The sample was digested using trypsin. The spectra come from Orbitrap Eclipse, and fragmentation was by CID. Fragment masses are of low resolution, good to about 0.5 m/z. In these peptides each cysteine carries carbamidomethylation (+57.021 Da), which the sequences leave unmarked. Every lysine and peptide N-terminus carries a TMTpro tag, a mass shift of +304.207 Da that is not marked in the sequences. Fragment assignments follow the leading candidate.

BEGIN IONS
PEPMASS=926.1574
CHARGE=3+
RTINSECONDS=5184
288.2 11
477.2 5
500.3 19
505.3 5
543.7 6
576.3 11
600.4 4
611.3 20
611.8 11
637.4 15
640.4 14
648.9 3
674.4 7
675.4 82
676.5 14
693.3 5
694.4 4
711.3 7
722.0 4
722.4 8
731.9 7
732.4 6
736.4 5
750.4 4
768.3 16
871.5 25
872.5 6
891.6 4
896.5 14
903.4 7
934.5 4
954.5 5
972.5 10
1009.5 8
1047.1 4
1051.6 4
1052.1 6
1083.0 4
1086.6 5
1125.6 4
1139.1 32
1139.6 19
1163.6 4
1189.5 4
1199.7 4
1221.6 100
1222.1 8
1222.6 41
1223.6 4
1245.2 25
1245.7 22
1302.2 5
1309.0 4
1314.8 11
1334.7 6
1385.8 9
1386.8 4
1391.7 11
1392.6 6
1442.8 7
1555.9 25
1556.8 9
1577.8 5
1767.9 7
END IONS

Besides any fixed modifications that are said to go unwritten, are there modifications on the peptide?
None to report.

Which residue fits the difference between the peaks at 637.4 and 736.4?
The separation is 99.0, consistent with valine (V) at residue mass 99.1.

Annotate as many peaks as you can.
y2	288.2
y4	500.3
y5	637.4
y6	736.4
y7	896.5
y8	1009.5
y8(2+)	505.3
y10	1221.6
y10(2+)	611.3
y11	1334.7
y12	1391.7
y13(2+)	731.9
y14	1577.8
y17(2+)	903.4
y20(2+)	1051.6
b2	477.2
b3	576.3
b4	675.4
b6	871.5
b7	972.5
b9	1086.6
b10	1199.7
b11	1314.8
b12	1385.8
b12(2+)	693.3
b13	1442.8
b13(2+)	722.0
b14	1555.9
b16	1767.9
b20(2+)	1139.1
b22(2+)	1245.2
b23(2+)	1302.2
b7-H2O	954.5
b4 isotope	676.5
b6 isotope	872.5
b12 isotope	1386.8
y12 isotope	1392.6
b14 isotope	1556.8

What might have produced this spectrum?
GDVVPVTGGLDAGLPDICVHPDLR, probability 99%

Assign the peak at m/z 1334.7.
It is y11 at m/z 1334.7: the last 11 residues (LPDICVHPDLR), charge 1+.

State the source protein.
Glutamine synthetase family protein (KY5_2596, A0A291Q867), residues 73 to 96.